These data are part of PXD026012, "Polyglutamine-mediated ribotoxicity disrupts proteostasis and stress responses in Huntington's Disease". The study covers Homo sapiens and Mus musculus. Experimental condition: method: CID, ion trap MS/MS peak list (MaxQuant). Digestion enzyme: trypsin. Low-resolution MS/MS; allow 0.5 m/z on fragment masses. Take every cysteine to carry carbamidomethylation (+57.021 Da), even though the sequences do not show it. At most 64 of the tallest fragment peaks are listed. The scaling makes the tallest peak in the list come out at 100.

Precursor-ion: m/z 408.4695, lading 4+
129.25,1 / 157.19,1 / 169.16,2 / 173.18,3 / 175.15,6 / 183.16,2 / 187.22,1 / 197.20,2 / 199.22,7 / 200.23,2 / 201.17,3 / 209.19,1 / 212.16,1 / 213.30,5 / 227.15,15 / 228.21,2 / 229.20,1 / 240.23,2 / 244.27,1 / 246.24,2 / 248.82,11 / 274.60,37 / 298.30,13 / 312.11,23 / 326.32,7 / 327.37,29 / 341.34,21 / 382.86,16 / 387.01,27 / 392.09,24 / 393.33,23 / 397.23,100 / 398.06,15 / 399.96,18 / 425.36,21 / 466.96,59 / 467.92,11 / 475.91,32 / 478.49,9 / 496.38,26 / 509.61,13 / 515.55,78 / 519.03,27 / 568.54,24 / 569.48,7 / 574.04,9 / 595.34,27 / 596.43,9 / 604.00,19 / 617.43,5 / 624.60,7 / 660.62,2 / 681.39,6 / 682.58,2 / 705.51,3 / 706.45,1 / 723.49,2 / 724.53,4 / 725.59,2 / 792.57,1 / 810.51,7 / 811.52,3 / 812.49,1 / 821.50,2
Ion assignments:
y1 +R	175.15
y2 +H	312.11
y3 +I	425.36
y3^2	213.30
y4 +A	496.38
y4^2	248.82
y5 +V	595.34
y5^2	298.30
y6 +E	724.53
y7^3 +P	274.60
y8^2 +E	475.91
y10^2 +PV	574.04
y11^2 +T	624.60
b2 +DT[Dehydrated]	199.22
b7	681.39
b7^2	341.34
b8 +E	810.51
b10^2 +PE	519.03
b11^2 +V	568.54
b12^2 +A	604.00
y8-H2O^2	466.96
y13^3 or y4-H2O	478.49
y5 isotope	596.43
b7 isotope	682.58
y6 isotope	725.59
b8 isotope	811.52
Proposed peptides:
1. DT[Dehydrated]GKTPVEPEVAIHR: about even
2. D[Dehydrated]TGKTPVEPEVAIHR: less likely
3. DTGKT[Dehydrated]PVEPEVAIHR: less likely
Protein match: Small ribosomal subunit protein uS10 (RPS20, P60866)
Protein positions: 5-19